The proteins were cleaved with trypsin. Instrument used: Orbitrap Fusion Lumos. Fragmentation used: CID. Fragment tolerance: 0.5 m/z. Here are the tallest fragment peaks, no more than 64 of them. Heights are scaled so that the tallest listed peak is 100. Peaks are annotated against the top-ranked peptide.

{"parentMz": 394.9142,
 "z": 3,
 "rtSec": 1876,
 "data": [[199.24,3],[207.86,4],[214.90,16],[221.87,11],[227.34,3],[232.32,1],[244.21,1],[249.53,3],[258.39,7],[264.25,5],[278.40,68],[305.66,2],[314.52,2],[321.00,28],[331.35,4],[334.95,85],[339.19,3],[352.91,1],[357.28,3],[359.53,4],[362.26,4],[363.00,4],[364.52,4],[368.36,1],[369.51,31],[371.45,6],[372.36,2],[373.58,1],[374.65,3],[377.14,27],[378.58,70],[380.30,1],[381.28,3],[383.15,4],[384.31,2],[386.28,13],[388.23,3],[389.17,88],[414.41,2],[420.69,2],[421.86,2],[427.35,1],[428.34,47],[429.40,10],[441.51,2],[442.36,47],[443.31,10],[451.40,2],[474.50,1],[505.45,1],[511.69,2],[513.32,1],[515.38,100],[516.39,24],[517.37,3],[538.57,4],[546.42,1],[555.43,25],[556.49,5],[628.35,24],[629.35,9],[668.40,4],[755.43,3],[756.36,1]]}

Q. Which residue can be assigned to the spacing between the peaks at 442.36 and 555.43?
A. Gap of 113.07 observed, consistent with residue mass 113.08 for leucine or isoleucine (L/I).

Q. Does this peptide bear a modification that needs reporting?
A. Yes (a TMTpro tag on the N-terminus).

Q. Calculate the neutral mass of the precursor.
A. Mass (neutral) 1181.721 Da, computed as (m/z − 1.00728) × 3.

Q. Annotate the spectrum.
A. 331.35: y3, 428.34: y4, 214.90: y4++, 515.38: y5, 258.39: y5++, 628.35: y6, 371.45: y7++, 442.36: b1, 221.87: b1++, 555.43: b2, 278.40: b2++, 334.95: b3++, 378.58: b4++, 369.51: b4-H2O++, 389.17: parent-H2O+++, 429.40: y4 iso1, 443.31: b1 iso1, 516.39: y5 iso1, 556.49: b2 iso1, 629.35: y6 iso1

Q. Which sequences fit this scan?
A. [+304.2071]-HLLSPVGR
Assignment confidence: confident, 98%
Other possibilities: nothing close

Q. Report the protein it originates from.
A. Sphingomyelin phosphodiesterase 4 (SMPD4, Q9NXE4), residues 789 to 796.

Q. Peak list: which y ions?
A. y3, y4, y5, y6 and y7.